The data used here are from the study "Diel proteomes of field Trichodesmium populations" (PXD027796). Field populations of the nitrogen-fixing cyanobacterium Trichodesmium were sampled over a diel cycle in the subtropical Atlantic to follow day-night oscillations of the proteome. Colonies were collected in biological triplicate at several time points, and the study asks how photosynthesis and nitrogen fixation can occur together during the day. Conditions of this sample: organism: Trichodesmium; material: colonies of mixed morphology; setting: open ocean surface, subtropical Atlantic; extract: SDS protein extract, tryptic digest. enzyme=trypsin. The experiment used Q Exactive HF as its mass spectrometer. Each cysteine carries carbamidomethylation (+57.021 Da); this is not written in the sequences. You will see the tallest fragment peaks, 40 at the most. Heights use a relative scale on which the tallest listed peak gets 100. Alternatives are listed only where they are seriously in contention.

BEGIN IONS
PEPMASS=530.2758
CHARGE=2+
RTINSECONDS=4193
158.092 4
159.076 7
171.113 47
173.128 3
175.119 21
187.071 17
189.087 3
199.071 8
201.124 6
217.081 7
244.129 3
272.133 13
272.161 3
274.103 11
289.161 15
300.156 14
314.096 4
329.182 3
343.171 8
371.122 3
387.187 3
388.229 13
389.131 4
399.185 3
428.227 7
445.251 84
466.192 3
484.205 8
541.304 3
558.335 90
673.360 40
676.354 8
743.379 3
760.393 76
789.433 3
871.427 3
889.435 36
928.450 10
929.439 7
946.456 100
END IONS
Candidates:
* LGESDLGVNR - 0.99
Monoisotopic mass: 1058.5356 Da
Share of listed intensity explained: 93%
Backbone bonds with an ion: 9 of 9
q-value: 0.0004
Precursor neutral mass: 1058.537 Da
Peak labels:
mz,ion
158.09,y1-NH3
159.08,int. GE-CO
171.11,b2
175.12,y1
187.07,int. GE
189.09,int. ES-CO
199.07,int. ES-H2O
217.08,int. ES
272.13,y2-NH3
272.16,a3
274.10,int. GES
289.16,y2
300.16,b3
387.19,b4
388.23,y3
389.13,int. GESD
428.23,y4-NH3
445.25,y4
484.21,b5-H2O
541.30,y5-NH3
558.34,y5
673.36,y6
760.39,y7
871.43,y8-H2O
889.44,y8
928.45,y9-H2O
929.44,y9-NH3
946.46,y9